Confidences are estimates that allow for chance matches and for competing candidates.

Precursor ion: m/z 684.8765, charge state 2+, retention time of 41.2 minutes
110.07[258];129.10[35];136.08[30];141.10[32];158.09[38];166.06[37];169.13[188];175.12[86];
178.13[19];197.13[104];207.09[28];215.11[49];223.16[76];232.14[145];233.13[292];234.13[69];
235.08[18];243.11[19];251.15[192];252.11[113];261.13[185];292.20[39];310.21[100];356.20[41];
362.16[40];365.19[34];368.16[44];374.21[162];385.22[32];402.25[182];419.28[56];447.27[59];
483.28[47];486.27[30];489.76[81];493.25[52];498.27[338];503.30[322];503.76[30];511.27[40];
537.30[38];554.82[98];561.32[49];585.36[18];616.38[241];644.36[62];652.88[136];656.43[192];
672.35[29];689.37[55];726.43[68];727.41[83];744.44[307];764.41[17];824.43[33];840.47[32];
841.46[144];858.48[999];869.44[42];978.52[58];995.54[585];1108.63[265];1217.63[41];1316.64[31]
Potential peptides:
1. M(+15.99)ILHNQITGIGR | 99%
Precursor mass error: +3.0 ppm | Matched intensity: 85% | Protein: Podocan (PODN, Q7Z5L7) | Measured neutral mass: 1367.738 Da | Residues the ladder does not order: M1-I2, G9-I10
Fragment annotation:
175.12  y1
232.14  y2
402.25  y4
503.30  y5
616.38  y6
744.44  y7
858.48  y8
995.54  y9
498.27  y9²⁺
1108.63  y10
554.82  y10²⁺
261.13  b2
374.21  b3
511.27  b4
158.09  y1-NH3
215.11  y2-NH3
385.22  y4-NH3
486.27  y5-NH3
726.43  y7-H2O
727.41  y7-NH3
840.47  y8-H2O
841.46  y8-NH3
978.52  y9-NH3
489.76  y9-NH3²⁺
197.13  b2-CH4SO
310.21  b3-CH4SO
447.27  b4-CH4SO
561.32  b5-CH4SO
689.37  b6-CH4SO
503.76  b9-H2O²⁺
233.13  a2
483.28  a4
652.88  parent-CH4SO²⁺
223.16  internal LH-CO
243.11  internal NQ
251.15  internal LH
252.11  internal HN
356.20  internal NQI
365.19  internal LHN
493.25  internal LHNQ
110.07  Imm-H

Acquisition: Organism(s): Homo sapiens. Fragment ions were generated by HCD.